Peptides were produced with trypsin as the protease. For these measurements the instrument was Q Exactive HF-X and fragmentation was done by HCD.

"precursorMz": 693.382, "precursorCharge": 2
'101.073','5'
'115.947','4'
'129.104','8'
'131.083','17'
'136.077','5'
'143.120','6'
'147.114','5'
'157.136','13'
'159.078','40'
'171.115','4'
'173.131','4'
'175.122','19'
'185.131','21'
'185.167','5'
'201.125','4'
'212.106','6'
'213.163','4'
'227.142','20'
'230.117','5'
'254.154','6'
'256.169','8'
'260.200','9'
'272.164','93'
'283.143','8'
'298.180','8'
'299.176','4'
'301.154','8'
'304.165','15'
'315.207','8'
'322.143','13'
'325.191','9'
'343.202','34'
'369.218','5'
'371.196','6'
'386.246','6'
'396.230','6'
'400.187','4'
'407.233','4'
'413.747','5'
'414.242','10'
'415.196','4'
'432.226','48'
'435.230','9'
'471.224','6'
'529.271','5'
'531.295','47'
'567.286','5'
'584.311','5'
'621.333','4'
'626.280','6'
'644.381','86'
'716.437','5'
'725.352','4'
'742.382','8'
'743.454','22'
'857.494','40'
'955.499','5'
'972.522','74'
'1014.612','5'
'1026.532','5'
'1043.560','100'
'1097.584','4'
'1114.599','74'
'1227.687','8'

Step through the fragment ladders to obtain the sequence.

The uncharged mass of the precursor at m/z 693.382 (2+) is 1384.749 Da.

In the y series, reading runs from the C-terminus and begins at water plus a proton (19.018):
y1 175.122: +156.104 = R
y2 304.165: +129.043 = E
y3 432.226: +128.061 = Q
y4 531.295: +99.069 = V
y5 644.381: +113.086 = L/I
y6 743.454: +99.073 = V
y7 857.494: +114.040 = N
y8 972.522: +115.028 = D
y9 1043.560: +71.038 = A
y10 1114.599: +71.039 = A
y11 1227.687: +113.088 = L/I
Between the last y ion and the whole peptide (MH+): 158.07 = a gap (could be A + S, or G + T, in either order)

The b series goes from the N-terminus, and its starting value is a proton (1.007):
b2 159.078: +158.071 = a gap (could be A + S, or G + T, in either order)
b3 272.164: +113.086 = L/I
b4 343.202: +71.038 = A
b5 414.242: +71.040 = A
b6 529.271: +115.029 = D
b8 742.382: +213.111 = a gap (could be G + R, or N + V, in either order)

Putting the steps together: {158.071}LAADNVLVQER. This is not a full sequence. Any L could be I.

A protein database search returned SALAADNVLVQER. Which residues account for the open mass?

SA weighs 158.069, for the gap of 158.071.
The whole peptide comes to 1384.731 Da, against 1384.749 measured.

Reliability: very high
Annotation: 175.122 is y1; 304.165 is y2; 432.226 is y3; 531.295 is y4; 644.381 is y5; 743.454 is y6; 857.494 is y7; 972.522 is y8; 1043.560 is y9; 1114.599 is y10; 1227.687 is y11; 159.078 is b2; 272.164 is b3; 343.202 is b4; 414.242 is b5; 529.271 is b6; 742.382 is b8; 415.196 is y3-NH3; 955.499 is y8-NH3; 1026.532 is y9-NH3; 254.154 is b3-H2O; 325.191 is b4-H2O; 396.230 is b5-H2O; 626.280 is b7-NH3; 725.352 is b8-NH3; 131.083 is a2; 315.207 is a4; 386.246 is a5; 157.136 is internal AL-CO; 185.131 is internal AL; 185.167 is internal VL-CO; 213.163 is internal VL; 256.169 is internal ALA; 371.196 is internal LAAD; 400.187 is internal ADNV; 101.073 is imm. Q